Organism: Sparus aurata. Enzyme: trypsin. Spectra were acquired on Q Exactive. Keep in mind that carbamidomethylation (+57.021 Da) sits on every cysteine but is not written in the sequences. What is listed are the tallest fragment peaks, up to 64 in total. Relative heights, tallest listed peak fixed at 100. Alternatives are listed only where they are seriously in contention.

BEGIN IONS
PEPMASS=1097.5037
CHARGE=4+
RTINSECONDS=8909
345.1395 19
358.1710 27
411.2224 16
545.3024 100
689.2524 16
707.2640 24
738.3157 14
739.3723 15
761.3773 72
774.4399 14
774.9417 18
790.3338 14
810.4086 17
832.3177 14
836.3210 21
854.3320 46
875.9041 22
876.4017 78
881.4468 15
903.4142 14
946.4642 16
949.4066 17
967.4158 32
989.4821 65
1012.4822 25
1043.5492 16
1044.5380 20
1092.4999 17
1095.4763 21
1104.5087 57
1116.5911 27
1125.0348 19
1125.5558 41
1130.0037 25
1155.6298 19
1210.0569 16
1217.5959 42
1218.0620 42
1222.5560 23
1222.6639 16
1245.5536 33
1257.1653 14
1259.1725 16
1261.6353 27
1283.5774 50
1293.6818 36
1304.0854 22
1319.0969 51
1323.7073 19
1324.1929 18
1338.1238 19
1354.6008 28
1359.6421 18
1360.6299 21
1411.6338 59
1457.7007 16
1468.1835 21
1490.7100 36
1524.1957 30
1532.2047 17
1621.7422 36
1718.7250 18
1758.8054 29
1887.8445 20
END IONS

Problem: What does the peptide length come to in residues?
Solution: Residue count: 39.

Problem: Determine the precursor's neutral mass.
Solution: 4385.986 Da, calculated as (m/z − 1.00728) × 4.

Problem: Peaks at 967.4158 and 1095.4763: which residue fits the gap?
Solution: The gap equals 128.0605 and corresponds to glutamine (Q), which has a residue mass of 128.0586.

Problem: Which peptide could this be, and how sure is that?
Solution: TQDM(ox)GSAFIQTQQLNAAMADTFLEHMCLLDIDSEPTTAR (prob. 0.99)

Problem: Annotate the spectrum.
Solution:
  545.30 y5
  761.38 y7
  876.40 y8
  989.48 y9
  1104.51 y10
  1217.60 y11
  1490.71 y13
  1621.74 y14
  1758.81 y15
  1887.84 y16
  1125.03 y19++
  1218.06 y21++
  1283.58 y22++
  1319.10 y23++
  1354.60 y24++
  903.41 y24+++
  1411.63 y25++
  1468.18 y26++
  1532.20 y27++
  345.14 b3
  707.26 b7
  854.33 b8
  967.42 b9
  1095.48 b10
  689.25 b7-H2O
  790.33 b8-CH4SO
  836.32 b8-H2O
  949.41 b9-H2O
  358.17 internal QTQ